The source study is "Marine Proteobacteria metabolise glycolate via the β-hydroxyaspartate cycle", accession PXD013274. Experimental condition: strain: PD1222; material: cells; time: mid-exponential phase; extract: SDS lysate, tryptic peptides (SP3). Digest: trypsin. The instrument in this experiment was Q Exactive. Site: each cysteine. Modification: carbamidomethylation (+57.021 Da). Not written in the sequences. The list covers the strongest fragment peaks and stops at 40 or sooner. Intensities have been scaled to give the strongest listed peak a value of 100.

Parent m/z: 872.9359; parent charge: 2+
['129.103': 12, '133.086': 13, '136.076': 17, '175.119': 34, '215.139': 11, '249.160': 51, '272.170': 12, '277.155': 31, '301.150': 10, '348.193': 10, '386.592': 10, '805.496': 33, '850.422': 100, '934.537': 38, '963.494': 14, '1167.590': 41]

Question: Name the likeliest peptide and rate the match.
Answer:
1. YLATEGFLPGYNFPR (confidence 0.99)

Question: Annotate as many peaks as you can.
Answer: 136.08 is Y immonium, 175.12 is y1, 249.16 is a2, 272.17 is y2, 277.16 is b2, 348.19 is b3, 850.42 is y7, 963.49 is y8, 1167.59 is y10